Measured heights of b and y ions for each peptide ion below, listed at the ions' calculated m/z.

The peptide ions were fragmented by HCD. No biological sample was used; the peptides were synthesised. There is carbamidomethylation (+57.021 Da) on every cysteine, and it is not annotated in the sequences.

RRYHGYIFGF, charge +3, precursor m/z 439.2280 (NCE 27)
(166.086, 60%) [y1],(223.108, 39%) [y2],
(307.169, 2%) [b4++],(335.680, 3%) [b5++],
(370.176, 3%) [y3],(417.212, 36%) [b6++],
(473.754, 81%) [b7++],(547.288, 67%) [b8++],
(575.799, 100%) [b9++],(833.417, 2%) [b6],
(946.501, 2%) [b7]

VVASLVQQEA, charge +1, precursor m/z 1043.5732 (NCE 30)
(199.144, 18%) [b2],(219.098, 11%) [y2],
(270.181, 17%) [b3],(347.156, 20%) [y3],
(357.213, 26%) [b4],(470.297, 100%) [b5],
(475.215, 21%) [y4],(569.366, 38%) [b6],
(574.283, 4%) [y5],(697.424, 13%) [b7],
(825.483, 15%) [b8],(954.525, 7%) [b9]

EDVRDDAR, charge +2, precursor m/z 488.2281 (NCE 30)
(175.119, 6%) [y1],(246.156, 76%) [y2],
(361.183, 4%) [y3],(366.193, 100%) [y6++],
(423.707, 5%) [y7++],(476.210, 5%) [y4],
(615.273, 4%) [b5],(730.300, 44%) [b6],
(801.337, 1%) [b7]

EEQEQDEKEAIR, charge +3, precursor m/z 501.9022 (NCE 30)
(175.119, 33%) [y1],(259.092, 9%) [b2],
(288.203, 14%) [y2],(308.692, 23%) [y5++],
(359.240, 49%) [y3],(373.214, 44%) [y6++],
(430.727, 72%) [y7++],(488.283, 77%) [y4],
(494.757, 60%) [y8++],(559.278, 100%) [y9++],
(616.378, 35%) [y5],(623.307, 47%) [y10++],
(687.828, 9%) [y11++],(745.420, 21%) [y6],
(860.447, 28%) [y7],(988.506, 9%) [y8]

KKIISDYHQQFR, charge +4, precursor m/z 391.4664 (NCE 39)
(129.102, 100%) [b2++],(175.119, 85%) [y1],
(242.186, 10%) [b4++],(257.197, 7%) [b2],
(322.187, 30%) [y2],(358.185, 72%) [y5++],
(370.281, 12%) [b3],(439.717, 15%) [y6++],
(450.246, 40%) [y3],(497.230, 5%) [y7++],
(540.747, 7%) [y8++],(578.305, 92%) [y4],
(715.363, 32%) [y5],(878.427, 7%) [y6],
(1080.486, 3%) [y8]